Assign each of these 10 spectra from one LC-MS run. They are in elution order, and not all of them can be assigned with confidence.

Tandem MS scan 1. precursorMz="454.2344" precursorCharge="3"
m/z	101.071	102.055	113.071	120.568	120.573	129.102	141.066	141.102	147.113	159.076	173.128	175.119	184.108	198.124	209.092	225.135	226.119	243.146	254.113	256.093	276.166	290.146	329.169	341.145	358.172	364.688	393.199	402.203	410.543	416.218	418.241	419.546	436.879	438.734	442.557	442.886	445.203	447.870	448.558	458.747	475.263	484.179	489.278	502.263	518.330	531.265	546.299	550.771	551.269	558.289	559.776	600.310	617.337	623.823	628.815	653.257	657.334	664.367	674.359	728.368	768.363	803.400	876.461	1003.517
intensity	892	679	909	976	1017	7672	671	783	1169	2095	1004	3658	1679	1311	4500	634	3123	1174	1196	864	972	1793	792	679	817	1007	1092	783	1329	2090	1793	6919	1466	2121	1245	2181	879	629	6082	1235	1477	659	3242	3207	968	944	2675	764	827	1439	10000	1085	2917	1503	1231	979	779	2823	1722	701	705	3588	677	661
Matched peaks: y1 at 175.119 | y2 at 290.146 | y3 at 475.263 | y4 at 546.299 | y5 at 674.359 | y6 at 803.400 | y6++ at 402.203 | y7++ at 458.747 | y8 at 1003.517 | y8++ at 502.263 | y9++ at 559.776 | y10++ at 623.823 | y10+++ at 416.218 | b2 at 243.146 | b3 at 358.172 | b4 at 445.203 | b5 at 558.289 | y5-NH3 at 657.334 | y5-NH3++ at 329.169 | y6-H2O++ at 393.199 | y9-H2O++ at 550.771 | b2-H2O at 225.135 | b2-NH3 at 226.119 | b2-H2O++ at 113.071 | b3-NH3 at 341.145 | p-NH3+++ at 448.558 | Imm-Q at 101.071 | Imm-E at 102.055 | y9-H2O++ isotope at 551.269
Sequences that fit:
1. NKDSIEQAK[+57.0215]DR (long shot, 25%)
2. NKDSIE[+57.0215]QAKDR (long shot, 15%)

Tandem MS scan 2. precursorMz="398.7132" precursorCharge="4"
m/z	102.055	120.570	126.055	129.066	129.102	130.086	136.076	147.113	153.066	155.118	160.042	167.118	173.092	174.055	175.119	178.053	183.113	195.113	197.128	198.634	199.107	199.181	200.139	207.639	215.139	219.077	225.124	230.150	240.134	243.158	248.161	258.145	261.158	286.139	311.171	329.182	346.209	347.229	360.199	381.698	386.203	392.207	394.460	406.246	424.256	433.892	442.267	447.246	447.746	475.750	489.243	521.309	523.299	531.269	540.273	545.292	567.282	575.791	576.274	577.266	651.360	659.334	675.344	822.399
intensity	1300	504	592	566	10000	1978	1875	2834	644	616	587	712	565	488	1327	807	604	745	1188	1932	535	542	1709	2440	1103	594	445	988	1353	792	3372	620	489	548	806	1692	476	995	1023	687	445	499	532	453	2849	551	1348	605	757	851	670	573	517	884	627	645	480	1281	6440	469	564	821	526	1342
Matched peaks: y1 at 147.113 | y2 at 248.161 | y3 at 347.229 | y5 at 545.292 | y6 at 659.334 | y7 at 822.399 | y8++ at 475.750 | y9++ at 540.273 | y10++ at 575.791 | b2 at 200.139 | b3 at 329.182 | b4 at 442.267 | y1-H2O at 129.102 | y1-NH3 at 130.086 | y2-H2O at 230.150 | y9-H2O++ at 531.269 | y10-NH3++ at 567.282 | b2-NH3 at 183.113 | b3-H2O at 311.171 | b4-H2O at 424.256 | p-NH3++++ at 394.460 | Imm-E at 102.055 | Imm-Y at 136.076
Sequences that fit:
1. AKEIAEKYNDT[-18.0106]VTK (toss-up, 55%)
2. AKEIAEKYND[-18.0106]TVTK (long shot, 30%)

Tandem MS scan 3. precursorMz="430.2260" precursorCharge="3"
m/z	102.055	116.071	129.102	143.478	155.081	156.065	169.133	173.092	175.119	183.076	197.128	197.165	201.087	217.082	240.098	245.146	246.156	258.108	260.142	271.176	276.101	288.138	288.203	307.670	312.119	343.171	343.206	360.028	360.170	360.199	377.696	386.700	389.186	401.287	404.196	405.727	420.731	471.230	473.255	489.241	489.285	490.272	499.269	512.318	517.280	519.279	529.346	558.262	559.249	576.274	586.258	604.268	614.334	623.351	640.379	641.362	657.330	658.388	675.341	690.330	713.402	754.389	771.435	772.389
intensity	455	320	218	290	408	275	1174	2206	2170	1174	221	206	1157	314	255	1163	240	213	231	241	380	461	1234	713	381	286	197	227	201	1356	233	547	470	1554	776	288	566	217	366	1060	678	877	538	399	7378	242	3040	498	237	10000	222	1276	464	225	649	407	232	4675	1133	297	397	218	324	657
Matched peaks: y1 at 175.119 | y2 at 246.156 | y3 at 360.199 | y4 at 489.241 | y5 at 576.274 | y6 at 675.341 | y7 at 772.389 | y7++ at 386.700 | b3 at 404.196 | b4 at 517.280 | b5 at 614.334 | b5++ at 307.670 | b6 at 713.402 | y3-NH3 at 343.171 | y4-H2O at 471.230 | y5-H2O at 558.262 | y5-NH3 at 559.249 | y6-H2O at 657.330 | y7-H2O at 754.389 | y7-H2O++ at 377.696 | b4-H2O at 499.269 | a4 at 489.285 | internal-PV-CO at 169.133 | internal-PV at 197.128 | internal-SE at 217.082 | Imm-E at 102.055
Sequences that fit:
1. [+43.0058]-KTMIPVSENAR (toss-up, 55%)
2. K[+43.0058]TMIPVSENAR (long shot, 20%)

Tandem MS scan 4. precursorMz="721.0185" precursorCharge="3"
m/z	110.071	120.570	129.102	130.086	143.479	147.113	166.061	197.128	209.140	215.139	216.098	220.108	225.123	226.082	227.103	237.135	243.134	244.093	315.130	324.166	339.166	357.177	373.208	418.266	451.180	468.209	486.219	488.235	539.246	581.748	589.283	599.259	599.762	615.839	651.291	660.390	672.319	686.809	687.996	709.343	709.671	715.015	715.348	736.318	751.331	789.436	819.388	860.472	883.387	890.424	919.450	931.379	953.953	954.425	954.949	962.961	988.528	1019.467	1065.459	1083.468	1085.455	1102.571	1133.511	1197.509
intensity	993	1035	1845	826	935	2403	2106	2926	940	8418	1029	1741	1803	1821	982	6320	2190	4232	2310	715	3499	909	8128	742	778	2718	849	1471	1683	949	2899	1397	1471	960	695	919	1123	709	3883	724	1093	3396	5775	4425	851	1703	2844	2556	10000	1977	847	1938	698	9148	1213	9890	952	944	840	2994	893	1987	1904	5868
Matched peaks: y1 at 147.113 | y4 at 418.266 | y6 at 660.390 | y7 at 789.436 | y8 at 860.472 | y9 at 988.528 | y10 at 1102.571 | y11++ at 615.839 | y15++ at 919.450 | y16++ at 962.961 | y17+++ at 687.996 | b2 at 237.135 | b3 at 324.166 | b7 at 931.379 | b10++ at 651.291 | b11++ at 686.809 | b12++ at 751.331 | y1-H2O at 129.102 | y1-NH3 at 130.086 | y16-H2O++ at 953.953 | a2 at 209.140 | p-H2O+++ at 715.015 | p-NH3+++ at 715.348 | Imm-H at 110.071
Sequences that fit:
1. VHSEEYE[+57.0215]KNQAEIEATVK (long shot, 25%)
2. VHSEE[+57.0215]YEKNQAEIEATVK (long shot, 25%)
3. VHSE[+57.0215]EYEKNQAEIEATVK (long shot, 25%)

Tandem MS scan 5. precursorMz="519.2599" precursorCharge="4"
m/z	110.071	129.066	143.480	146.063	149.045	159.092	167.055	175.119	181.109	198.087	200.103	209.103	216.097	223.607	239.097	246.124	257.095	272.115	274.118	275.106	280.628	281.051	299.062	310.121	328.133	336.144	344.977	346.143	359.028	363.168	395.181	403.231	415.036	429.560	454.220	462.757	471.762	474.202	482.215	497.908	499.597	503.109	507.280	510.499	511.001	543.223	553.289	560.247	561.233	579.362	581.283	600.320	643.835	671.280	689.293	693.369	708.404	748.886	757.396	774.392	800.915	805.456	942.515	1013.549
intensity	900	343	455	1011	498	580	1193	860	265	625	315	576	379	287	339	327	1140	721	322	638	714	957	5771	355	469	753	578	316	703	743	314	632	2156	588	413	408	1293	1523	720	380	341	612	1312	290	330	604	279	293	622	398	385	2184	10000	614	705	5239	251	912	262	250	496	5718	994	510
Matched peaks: y1 at 175.119 | y4 at 579.362 | y5 at 708.404 | y6 at 805.456 | y6++ at 403.231 | y7 at 942.515 | y7++ at 471.762 | y8 at 1013.549 | y8++ at 507.280 | y9++ at 600.320 | y10++ at 643.835 | y10+++ at 429.560 | y11++ at 693.369 | y12++ at 757.396 | y13++ at 800.915 | b2 at 275.106 | b3 at 346.143 | b4 at 474.202 | b5 at 561.233 | b6 at 689.293 | y7-H2O++ at 462.757 | y12-NH3++ at 748.886 | b2-H2O at 257.095 | b3-H2O at 328.133 | b5-H2O at 543.223 | b6-H2O at 671.280 | a1 at 146.063 | internal-AH-CO at 181.109 | internal-QS-H2O at 198.087 | internal-AQ at 200.103 | internal-AH at 209.103 | internal-QS at 216.097 | internal-SW-CO at 246.124 | internal-SW at 274.118 | internal-WAH at 395.181 | internal-SWAH at 482.215 | Imm-H at 110.071 | Imm-W at 159.092
Sequences that fit:
1. [+26.0157]-M[+15.9949]TAQSQVSWAHPEYIKR (very likely, 85%)
Calculated mass: 2073.0102 Da; Bond coverage: 13 of 16

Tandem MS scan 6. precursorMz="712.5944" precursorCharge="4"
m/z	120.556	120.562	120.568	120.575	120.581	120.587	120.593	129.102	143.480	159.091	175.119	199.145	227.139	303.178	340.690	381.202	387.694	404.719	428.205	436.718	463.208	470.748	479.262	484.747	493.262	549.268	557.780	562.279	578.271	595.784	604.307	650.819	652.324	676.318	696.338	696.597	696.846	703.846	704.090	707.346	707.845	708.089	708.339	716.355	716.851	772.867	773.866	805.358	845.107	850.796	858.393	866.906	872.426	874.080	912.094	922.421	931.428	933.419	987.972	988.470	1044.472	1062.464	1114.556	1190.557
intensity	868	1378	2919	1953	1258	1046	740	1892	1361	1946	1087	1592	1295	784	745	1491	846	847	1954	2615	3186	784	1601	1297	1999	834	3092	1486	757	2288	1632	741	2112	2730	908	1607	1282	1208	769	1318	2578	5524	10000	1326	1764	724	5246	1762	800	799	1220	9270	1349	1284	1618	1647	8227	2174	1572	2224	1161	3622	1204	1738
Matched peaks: y1 at 175.119 | y2 at 303.178 | y3 at 463.208 | y4 at 562.279 | y5 at 676.318 | y6 at 805.358 | y7 at 933.419 | y8 at 1062.464 | y9 at 1190.557 | y9++ at 595.784 | y10++ at 652.324 | y11++ at 716.355 | y12++ at 773.866 | y13++ at 866.906 | y13+++ at 578.271 | y14++ at 931.428 | y15++ at 987.972 | y21+++ at 912.094 | b12++ at 772.867 | y11-H2O++ at 707.346 | y11-NH3++ at 707.845 | y13-NH3++ at 858.393 | y14-H2O++ at 922.421 | b7-H2O++ at 428.205 | b8-H2O++ at 484.747 | b9-H2O++ at 549.268 | p-H2O++++ at 708.089 | p-NH3++++ at 708.339 | Imm-W at 159.091 | y11++ isotope at 716.851 | y15++ isotope at 988.470
Sequences that fit:
1. ISK[+43.0058]QNMQLEWDQLKEQENVC[+57.0215]QR (likely, 75%)
2. [+43.0058]-ISKQNMQLEWDQLKEQENVC[+57.0215]QR (long shot, 10%)

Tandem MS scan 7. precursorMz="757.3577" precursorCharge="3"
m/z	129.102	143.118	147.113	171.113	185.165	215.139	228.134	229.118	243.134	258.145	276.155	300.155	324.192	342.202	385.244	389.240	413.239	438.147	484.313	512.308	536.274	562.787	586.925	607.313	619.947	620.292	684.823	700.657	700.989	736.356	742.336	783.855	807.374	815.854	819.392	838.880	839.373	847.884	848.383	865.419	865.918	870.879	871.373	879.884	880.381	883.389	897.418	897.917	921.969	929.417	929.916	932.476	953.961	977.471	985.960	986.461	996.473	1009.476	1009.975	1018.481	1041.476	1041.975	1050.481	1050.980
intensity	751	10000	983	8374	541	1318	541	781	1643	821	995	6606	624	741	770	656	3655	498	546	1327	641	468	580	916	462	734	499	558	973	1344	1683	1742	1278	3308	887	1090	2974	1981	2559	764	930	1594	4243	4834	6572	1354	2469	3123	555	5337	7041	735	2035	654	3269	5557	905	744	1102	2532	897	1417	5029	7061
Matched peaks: y1 at 147.113 | y2 at 276.155 | y3 at 389.240 | y7 at 883.389 | y8 at 996.473 | y9++ at 562.787 | y11++ at 684.823 | y12++ at 742.336 | y13++ at 815.854 | y14++ at 879.884 | y15++ at 929.417 | y16++ at 985.960 | y17++ at 1050.481 | y17+++ at 700.657 | b2 at 171.113 | b3 at 300.155 | b4 at 413.239 | b5 at 512.308 | y1-H2O at 129.102 | y2-H2O at 258.145 | y13-CH4SO++ at 783.855 | y14-CH4SO++ at 847.884 | y14-H2O++ at 870.879 | y14-NH3++ at 871.373 | y15-CH4SO++ at 897.418 | y16-CH4SO++ at 953.961 | y17-CH4SO++ at 1018.481 | y17-H2O++ at 1041.476 | y17-NH3++ at 1041.975 | a2 at 143.118 | a4 at 385.244 | a5 at 484.313 | internal-EL-CO at 215.139 | internal-VQ at 228.134 | internal-VE at 229.118 | internal-EL at 243.134 | internal-VEL-H2O at 324.192 | internal-VEL at 342.202 | y17+++ isotope at 700.989 | y14-CH4SO++ isotope at 848.383 | y14++ isotope at 880.381 | y15-CH4SO++ isotope at 897.917 | y15++ isotope at 929.916 | y16++ isotope at 986.461 | y17++ isotope at 1050.980
Sequences that fit:
1. AVELVQM[+15.9949]DEDKLM[+31.9898]EAMIEK (toss-up, 60%)
2. AVELVQM[+15.9949]DEDKLMEAM[+31.9898]IEK (long shot, 30%)

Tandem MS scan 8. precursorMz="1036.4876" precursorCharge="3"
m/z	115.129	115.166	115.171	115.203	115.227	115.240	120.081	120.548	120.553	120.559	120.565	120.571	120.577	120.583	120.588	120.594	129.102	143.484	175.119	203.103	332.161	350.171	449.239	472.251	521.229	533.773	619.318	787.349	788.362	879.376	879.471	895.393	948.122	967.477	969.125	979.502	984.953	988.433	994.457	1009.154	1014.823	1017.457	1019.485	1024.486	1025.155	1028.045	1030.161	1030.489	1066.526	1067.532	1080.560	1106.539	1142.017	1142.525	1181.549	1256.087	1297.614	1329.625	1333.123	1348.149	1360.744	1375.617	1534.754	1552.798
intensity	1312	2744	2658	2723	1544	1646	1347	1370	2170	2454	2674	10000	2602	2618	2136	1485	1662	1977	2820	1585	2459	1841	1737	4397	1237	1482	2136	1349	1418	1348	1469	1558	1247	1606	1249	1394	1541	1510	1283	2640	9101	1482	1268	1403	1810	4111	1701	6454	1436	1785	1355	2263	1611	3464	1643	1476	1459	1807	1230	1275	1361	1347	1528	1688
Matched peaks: y1 at 175.119 | y4 at 472.251 | y5 at 619.318 | y8 at 979.502 | y9 at 1066.526 | y9++ at 533.773 | y10 at 1181.549 | y14++ at 787.349 | y16++ at 895.393 | y20++ at 1142.017 | y22++ at 1256.087 | y23++ at 1329.625 | b2 at 203.103 | b3 at 350.171 | b4 at 449.239 | y23-CH4SO++ at 1297.614 | b3-H2O at 332.161 | p-CH4SO+++ at 1014.823 | p-H2O+++ at 1030.161 | p-NH3+++ at 1030.489 | Imm-F at 120.081 | y9 isotope at 1067.532 | y20++ isotope at 1142.525
Sequences that fit:
1. TTFVFLDHLKDTDTSGM[+15.9949]DSTMKFPAER isolated at M+1 (near certain, 99%)
Calculated mass: 3105.4423 Da; Bond coverage: 13 of 26

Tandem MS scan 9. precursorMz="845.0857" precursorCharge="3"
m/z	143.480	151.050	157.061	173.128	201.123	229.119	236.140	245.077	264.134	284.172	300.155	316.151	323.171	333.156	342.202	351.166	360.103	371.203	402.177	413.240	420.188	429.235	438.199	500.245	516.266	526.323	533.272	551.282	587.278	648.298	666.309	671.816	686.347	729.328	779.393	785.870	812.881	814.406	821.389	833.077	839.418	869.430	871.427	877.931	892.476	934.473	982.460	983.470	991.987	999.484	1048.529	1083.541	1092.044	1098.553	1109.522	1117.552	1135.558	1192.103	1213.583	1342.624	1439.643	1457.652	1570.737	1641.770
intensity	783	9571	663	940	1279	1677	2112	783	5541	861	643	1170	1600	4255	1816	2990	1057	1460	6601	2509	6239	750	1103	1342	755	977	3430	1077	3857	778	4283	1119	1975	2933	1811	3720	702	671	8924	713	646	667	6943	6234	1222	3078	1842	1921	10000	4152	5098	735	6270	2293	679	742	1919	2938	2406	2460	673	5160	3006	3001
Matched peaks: no assignments
Sequences that fit: unidentified

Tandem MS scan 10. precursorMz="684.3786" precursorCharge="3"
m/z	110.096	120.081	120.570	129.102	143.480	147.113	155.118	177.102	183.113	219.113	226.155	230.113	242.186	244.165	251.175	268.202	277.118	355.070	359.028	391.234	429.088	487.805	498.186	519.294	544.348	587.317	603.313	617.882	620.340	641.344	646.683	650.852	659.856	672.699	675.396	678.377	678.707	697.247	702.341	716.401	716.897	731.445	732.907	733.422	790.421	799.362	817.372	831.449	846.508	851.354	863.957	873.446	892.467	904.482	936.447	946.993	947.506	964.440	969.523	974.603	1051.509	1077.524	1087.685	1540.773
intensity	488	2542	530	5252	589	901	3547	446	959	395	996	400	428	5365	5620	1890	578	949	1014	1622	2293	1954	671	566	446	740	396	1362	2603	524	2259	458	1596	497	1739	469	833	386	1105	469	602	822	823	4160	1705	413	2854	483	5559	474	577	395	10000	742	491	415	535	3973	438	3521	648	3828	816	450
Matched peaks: y1 at 147.113 | y2 at 244.165 | y3 at 391.234 | y4 at 519.294 | y5 at 620.340 | y6 at 733.422 | y7 at 846.508 | y8 at 974.603 | y8++ at 487.805 | y9 at 1087.685 | y9++ at 544.348 | y10++ at 617.882 | y11++ at 675.396 | y12++ at 732.907 | y13++ at 790.421 | y14++ at 863.957 | y15++ at 892.467 | b2 at 268.202 | b5 at 587.317 | b6 at 702.341 | b7 at 817.372 | b8 at 964.440 | b9 at 1077.524 | b10++ at 603.313 | b11++ at 659.856 | b12++ at 716.401 | b15++ at 904.482 | y1-H2O at 129.102 | y2-H2O at 226.155 | y16-H2O++ at 947.506 | b2-NH3 at 251.175 | b7-H2O at 799.362 | b11-H2O++ at 650.852 | a8 at 936.447 | p-H2O+++ at 678.377 | p-NH3+++ at 678.707 | internal-TQ at 230.113 | internal-IK at 242.186 | Imm-F at 120.081 | b12++ isotope at 716.897
Sequences that fit:
1. [+26.0157]-IKGFDDDFIKLLTQFPK (likely, 65%)

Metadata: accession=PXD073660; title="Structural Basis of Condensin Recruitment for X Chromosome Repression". Sample organism: Caenorhabditis elegans. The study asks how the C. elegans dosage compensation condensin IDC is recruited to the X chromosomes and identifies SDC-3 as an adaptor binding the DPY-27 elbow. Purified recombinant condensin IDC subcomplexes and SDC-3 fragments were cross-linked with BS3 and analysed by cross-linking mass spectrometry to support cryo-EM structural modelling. Recorded for this sample: treatment: BS3 cross-linking; dose: 0.5 mM BS3; extract: in-gel trypsin digest of cross-linked bands. Enzymatic digestion was performed using trypsin. The instrument used was Orbitrap Ascend.